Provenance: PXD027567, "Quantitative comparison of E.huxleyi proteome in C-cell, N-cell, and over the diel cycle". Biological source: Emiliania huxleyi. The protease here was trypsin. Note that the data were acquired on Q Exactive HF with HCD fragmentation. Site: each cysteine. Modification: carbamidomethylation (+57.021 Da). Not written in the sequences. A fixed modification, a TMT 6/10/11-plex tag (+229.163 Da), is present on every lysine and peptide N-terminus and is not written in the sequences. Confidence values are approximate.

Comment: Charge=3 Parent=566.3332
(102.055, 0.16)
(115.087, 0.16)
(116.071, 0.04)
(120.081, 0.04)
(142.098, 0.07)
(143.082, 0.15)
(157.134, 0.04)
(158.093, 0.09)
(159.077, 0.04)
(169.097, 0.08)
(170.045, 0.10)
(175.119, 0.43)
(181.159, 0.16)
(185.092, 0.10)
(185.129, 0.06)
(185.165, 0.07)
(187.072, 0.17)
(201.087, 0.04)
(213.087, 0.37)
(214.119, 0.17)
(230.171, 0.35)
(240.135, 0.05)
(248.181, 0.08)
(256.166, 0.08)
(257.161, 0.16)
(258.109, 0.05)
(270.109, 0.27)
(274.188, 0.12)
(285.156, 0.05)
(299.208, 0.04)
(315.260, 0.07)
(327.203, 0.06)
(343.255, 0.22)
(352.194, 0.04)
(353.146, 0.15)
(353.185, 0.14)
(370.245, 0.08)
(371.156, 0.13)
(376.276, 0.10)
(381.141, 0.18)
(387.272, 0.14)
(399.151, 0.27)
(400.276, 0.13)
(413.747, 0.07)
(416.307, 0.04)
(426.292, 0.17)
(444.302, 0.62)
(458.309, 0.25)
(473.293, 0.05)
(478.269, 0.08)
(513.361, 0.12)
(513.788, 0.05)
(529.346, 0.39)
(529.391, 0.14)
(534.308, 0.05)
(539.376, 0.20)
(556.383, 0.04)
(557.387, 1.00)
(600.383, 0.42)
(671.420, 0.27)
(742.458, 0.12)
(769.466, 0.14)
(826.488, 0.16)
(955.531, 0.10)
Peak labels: 175.119 [y1], 274.188 [y2], 387.272 [y3], 458.309 [y4], 529.346 [y5], 600.383 [y6], 671.420 [y7], 742.458 [y8], 343.255 [b1], 444.302 [b2], 557.387 [b3], 769.466 [b5], 826.488 [b6], 955.531 [b7], 158.093 [y1-NH3], 257.161 [y2-NH3], 370.245 [y3-NH3], 426.292 [b2-H2O], 539.376 [b3-H2O], 315.260 [a1], 416.307 [a2], 529.391 [a3], 115.087 [internal-AA-CO], 143.082 [internal-AA], 157.134 [internal-AL-CO], 159.077 [internal-GE-CO], 185.092 [internal-PD-CO], 185.129 [internal-AL], 187.072 [internal-GE], 201.087 [internal-EA], 213.087 [internal-PD], 214.119 [internal-AAA], 256.166 [internal-AAL], 258.109 [internal-GEA], 270.109 [internal-PDG], 285.156 [internal-AAAA], 327.203 [internal-AAAL], 399.151 [internal-PDGE], 102.055 [imm E], 230.171 [cleaved tag]
Interpretation: LTIPDGEAAAAALVR [high, 99%]
Chemical formula: C72[13C]4H130N19[15N]O23
Theoretical neutral mass: 1695.9722 Da
Error: +3.3 ppm
Backbone bonds with an ion: 13 of 14